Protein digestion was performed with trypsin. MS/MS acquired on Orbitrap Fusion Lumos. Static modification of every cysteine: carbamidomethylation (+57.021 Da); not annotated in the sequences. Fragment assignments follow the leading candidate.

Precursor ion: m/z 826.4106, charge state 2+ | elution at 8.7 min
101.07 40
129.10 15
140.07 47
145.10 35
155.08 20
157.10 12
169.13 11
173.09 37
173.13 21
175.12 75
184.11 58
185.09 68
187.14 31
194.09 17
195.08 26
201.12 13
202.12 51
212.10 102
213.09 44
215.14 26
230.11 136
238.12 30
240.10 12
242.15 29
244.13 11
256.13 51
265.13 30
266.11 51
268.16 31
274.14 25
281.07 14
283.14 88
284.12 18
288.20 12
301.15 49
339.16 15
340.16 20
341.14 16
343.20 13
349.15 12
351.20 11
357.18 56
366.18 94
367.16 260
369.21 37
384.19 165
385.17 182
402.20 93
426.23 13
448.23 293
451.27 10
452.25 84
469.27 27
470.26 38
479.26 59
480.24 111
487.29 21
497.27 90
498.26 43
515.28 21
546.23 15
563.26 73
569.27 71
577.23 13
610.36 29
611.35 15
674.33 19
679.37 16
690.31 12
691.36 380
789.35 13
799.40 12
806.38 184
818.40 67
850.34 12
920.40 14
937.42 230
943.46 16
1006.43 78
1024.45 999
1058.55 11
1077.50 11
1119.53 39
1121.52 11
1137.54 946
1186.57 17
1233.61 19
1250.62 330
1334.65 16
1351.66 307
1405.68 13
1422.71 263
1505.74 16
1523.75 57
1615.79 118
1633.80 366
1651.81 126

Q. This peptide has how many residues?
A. Residues: 14.

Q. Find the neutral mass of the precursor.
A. The calculation (m/z − 1.00728) × 2 returns 1650.807 Da.

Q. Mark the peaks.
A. 101.07 = a1, 145.10 = int(TA-CO), 155.08 = int(TA-H2O), 173.09 = int(TA), 173.13 = int(LS-CO), 175.12 = y1, 187.14 = int(TI-CO), 201.12 = int(LS), 202.12 = a2, 212.10 = b2-H2O, 213.09 = b2-NH3, 215.14 = int(TI), 230.11 = b2, 244.13 = int(DK), 256.13 = int(TAT-H2O), 274.14 = int(TAT), 283.14 = b3-H2O, 284.12 = b3-NH3, 288.20 = y2, 301.15 = b3, 384.19 = b4-H2O, 385.17 = b4-NH3, 402.20 = b4, 448.23 = y3, 487.29 = a5, 497.27 = b5-H2O, 515.28 = b5, 546.23 = y4-NH3, 563.26 = y4, 569.27 = y9++, 610.36 = b6-H2O, 674.33 = y5-NH3, 691.36 = y5, 789.35 = y6-NH3, 806.38 = y6, 920.40 = y7-NH3, 937.42 = y7, 943.46 = b9-H2O, 1024.45 = y8, 1119.53 = y9-H2O, 1137.54 = y9, 1186.57 = b11-H2O, 1250.62 = y10, 1334.65 = y11-NH3, 1351.66 = y11, 1405.68 = y12-NH3, 1422.71 = y12, 1505.74 = y13-H2O, 1523.75 = y13, 1651.81 = precursor

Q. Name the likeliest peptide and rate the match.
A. QTATILSMDKDCLR
Conf.: very strong, 99%

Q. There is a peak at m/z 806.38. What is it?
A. The annotation at m/z 806.38 is y6, which stands for the last 6 residues (DKDCLR), charge 1+.

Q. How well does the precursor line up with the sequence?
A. Error in ppm: -0.2 (calculated m/z 826.4107).

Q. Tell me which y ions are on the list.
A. y1, y2, y3, y4, y5, y6, y7, y8, y9, y10, y11, y12 and y13.